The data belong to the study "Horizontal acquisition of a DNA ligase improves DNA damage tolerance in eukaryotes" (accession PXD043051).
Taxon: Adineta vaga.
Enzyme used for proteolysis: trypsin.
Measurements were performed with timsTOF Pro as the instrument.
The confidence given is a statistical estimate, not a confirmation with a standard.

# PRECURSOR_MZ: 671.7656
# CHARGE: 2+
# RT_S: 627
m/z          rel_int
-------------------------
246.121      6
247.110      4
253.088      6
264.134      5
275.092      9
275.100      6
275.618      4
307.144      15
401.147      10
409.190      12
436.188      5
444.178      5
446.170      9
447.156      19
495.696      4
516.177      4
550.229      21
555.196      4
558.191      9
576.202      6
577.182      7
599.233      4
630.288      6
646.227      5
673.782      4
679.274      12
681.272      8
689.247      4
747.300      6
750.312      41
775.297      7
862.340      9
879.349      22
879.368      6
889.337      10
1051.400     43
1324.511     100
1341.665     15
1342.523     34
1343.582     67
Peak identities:
  307.144 y2
  436.188 y3
  550.229 y4
  679.274 y5
  750.312 y6
  879.349 y7
  1051.400 y9
  275.100 b2-NH3
  446.170 b4-H2O
  447.156 b4-NH3
  576.202 b5-NH3
  775.297 b7-H2O
  889.337 b8-H2O
  264.134 a2
  1342.523 prec
Sequence: QYGDEAENEC[+57.0215]K, 0.40 or QYGEDAENEC[+57.0215]K, 0.30